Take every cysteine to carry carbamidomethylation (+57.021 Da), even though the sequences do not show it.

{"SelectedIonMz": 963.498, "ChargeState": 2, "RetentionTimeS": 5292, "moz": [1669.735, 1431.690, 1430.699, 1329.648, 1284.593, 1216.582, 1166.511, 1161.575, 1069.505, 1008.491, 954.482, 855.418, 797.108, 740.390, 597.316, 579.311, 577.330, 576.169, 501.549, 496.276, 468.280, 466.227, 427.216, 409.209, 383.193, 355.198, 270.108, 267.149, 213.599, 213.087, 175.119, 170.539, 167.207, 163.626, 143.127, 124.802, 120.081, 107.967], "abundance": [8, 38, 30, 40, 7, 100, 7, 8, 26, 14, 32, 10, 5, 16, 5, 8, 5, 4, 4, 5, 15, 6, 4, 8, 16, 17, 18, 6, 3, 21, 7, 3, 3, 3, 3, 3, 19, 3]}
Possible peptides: {"IGPDLTIFDVDYTTTVR": "99%"}
Calculated mass: 1924.9782 Da | Backbone bonds with an ion: 10 of 16 | Species: Drosophila melanogaster | Neutral mass: 1924.981 Da | Order not shown by the fragments: I1-D4, T13-V16
What each peak is: 120.081 [imm F]; 175.119 [y1]; 213.087 [internal PD]; 270.108 [internal GPD]; 355.198 [a4]; 383.193 [b4]; 427.216 [internal PDLT]; 468.280 [a5]; 496.276 [b5]; 577.330 [y5]; 579.311 [b6-H2O]; 597.316 [b6]; 740.390 [y6]; 855.418 [y7]; 954.482 [y8]; 1069.505 [y9]; 1216.582 [y10]; 1329.648 [y11]; 1430.699 [y12]

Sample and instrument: Species: Drosophila melanogaster. Sample details: strain: w1118; material: sperm from seminal vesicles; time: 7 days old; medium: cornmeal medium. Digest: trypsin. Note that the instrument was Q Exactive.